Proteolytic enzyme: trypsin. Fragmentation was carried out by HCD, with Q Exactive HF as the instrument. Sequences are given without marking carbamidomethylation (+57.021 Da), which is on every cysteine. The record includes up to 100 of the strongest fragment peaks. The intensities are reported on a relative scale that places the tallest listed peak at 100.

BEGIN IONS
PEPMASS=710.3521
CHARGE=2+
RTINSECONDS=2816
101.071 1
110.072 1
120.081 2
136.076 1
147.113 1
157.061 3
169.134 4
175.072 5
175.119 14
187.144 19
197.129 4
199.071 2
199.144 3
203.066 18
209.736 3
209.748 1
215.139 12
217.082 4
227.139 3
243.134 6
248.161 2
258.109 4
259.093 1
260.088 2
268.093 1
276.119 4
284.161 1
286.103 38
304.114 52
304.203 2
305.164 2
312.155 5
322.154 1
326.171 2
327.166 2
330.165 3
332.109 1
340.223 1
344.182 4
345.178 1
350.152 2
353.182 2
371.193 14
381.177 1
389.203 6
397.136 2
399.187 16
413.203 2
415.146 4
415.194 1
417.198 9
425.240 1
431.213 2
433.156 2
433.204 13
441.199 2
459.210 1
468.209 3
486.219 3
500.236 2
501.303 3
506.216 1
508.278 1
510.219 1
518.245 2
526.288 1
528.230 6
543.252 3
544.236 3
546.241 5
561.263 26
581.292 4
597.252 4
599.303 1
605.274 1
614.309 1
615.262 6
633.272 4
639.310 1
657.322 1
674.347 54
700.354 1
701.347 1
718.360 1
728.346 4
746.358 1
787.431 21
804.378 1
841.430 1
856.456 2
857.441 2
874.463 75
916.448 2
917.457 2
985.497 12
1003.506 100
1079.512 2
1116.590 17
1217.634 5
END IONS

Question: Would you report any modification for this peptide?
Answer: No, there is none to report.

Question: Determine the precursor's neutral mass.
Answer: It is 1418.690 Da, since (m/z − 1.00728) × 2 gives that value.

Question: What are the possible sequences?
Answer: SDTIESILQEER
Estimated probability: 0.99

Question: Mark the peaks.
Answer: immonium Q = 101.071, a2 = 175.072, y1 = 175.119, internal TI-28 = 187.144, internal TI-18 = 197.129, internal DT-18 = 199.071, b2 = 203.066, internal TI = 215.139, internal DT = 217.082, internal IE = 243.134, internal QE = 258.109, internal EE = 259.093, a3 = 276.119, b3-18 = 286.103, b3 = 304.114, internal DTI-18 = 312.155, internal TIE-18 = 326.171, internal DTI = 330.165, internal TIE = 344.182, internal LQE-18 = 353.182, internal LQE = 371.193, a4 = 389.203, b4-18 = 399.187, y3-18 = 415.194, b4 = 417.198, internal TIES = 431.213, y3 = 433.204, internal DTIE = 459.210, internal LQEE = 500.236, a5 = 518.245, b5-18 = 528.230, y4-18 = 543.252, y4-17 = 544.236, b5 = 546.241, y4 = 561.263, a6 = 605.274, b6-18 = 615.262, b6 = 633.272, y5-17 = 657.322, y5 = 674.347, prec-18^2 = 701.347, a7 = 718.360, b7-18 = 728.346, b7 = 746.358, y6 = 787.431, b8-18 = 841.430, y7-18 = 856.456, y7-17 = 857.441, y7 = 874.463, y8-18 = 985.497, y8 = 1003.506, y9 = 1116.590, y10 = 1217.634

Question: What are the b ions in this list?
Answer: b2, b3, b4, b5, b6 and b7.

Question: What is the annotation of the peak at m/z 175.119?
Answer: Identity of m/z 175.119: y1 - the last residue (R), charge 1+.

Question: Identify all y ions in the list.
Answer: y1, y3, y4, y5, y6, y7, y8, y9 and y10.